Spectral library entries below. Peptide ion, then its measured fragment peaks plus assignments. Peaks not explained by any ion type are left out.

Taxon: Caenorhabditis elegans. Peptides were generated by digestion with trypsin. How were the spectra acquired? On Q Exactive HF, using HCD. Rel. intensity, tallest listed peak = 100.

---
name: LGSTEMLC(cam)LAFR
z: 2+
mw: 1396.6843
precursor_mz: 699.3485
ions:
  120.081: 29  # Imm-F
  171.113: 30  # b2
  185.129: 30  # internal LA
  393.223: 40  # y3
  666.337: 98  # y5
  779.422: 100  # y6
  910.462: 84  # y7
  1039.502: 43  # y8
P(correct): 99%

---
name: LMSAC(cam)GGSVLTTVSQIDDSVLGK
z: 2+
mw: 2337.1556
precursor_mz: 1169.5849
ions:
  204.135: 35  # y2
  245.133: 13  # b2
  317.219: 37  # y3
  503.320: 17  # y5
  618.345: 15  # y6
  733.375: 37  # y7
  746.294: 13  # b8-H2O
  845.364: 15  # b9-H2O
  1061.543: 100  # y10
  1160.606: 17  # y11
  1261.660: 57  # y12
  1362.720: 65  # y13
  1475.807: 75  # y14
  1574.874: 17  # y15
  1775.943: 16  # y18
P(correct): 99%

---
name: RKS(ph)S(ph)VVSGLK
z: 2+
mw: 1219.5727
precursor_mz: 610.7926
ions:
  86.096: 19  # Imm-L/I
  112.087: 17  # Imm-R-NH3
  129.102: 78  # y1-H2O
  129.112: 6  # a1
  130.087: 14  # y1-NH3
  147.113: 34  # y1
  260.198: 4  # y2
  267.192: 12  # b2-H2O
  285.203: 24  # b2
  317.218: 4  # y3
  354.222: 13  # b3-H3PO4
  404.251: 29  # y4
  503.318: 6  # y5
  561.806: 100  # prec-H3PO4 2+
  602.386: 5  # y6
  719.353: 5  # b6-H3PO4
P(correct): 99%